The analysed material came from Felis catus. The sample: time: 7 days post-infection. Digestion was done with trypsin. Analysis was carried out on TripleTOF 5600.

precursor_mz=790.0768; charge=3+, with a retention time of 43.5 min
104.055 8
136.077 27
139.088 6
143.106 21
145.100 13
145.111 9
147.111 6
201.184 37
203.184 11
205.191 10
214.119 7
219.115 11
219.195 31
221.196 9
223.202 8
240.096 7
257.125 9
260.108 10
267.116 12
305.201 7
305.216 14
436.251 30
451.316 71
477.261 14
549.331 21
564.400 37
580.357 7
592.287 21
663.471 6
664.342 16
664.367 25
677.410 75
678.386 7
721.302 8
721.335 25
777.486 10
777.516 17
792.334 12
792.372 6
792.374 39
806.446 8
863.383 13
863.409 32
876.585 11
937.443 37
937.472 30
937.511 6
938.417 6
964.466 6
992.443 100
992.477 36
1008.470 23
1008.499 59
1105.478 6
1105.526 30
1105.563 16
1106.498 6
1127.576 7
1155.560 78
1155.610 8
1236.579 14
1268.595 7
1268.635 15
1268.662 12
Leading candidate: [iTRAQ8plex]-MIDTGDAFIYMEPEK[iTRAQ8plex], probability 90%
Elemental formula: C92[13C]14H166N22[15N]2O32S2
Mass error: +5.6 ppm
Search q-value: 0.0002
Source protein: leucine--tRNA ligase (LARS1, A0ABI7Y1U2)
Location: 498-512
Protein's organism: Felis catus
Order not fixed by the main ion series: T4-D6
Explained peaks: Imm-M at 104.055 | Imm-Y at 136.077 | b1 at 436.251 | y1 at 451.316 | b2 at 549.331 | y2 at 580.357 | b3 at 664.367 | y3 at 677.410 | y4 at 806.446 | b6 at 937.472 | y5 at 937.511 | b7 at 1008.499 | b8 at 1155.560 | b9 at 1268.662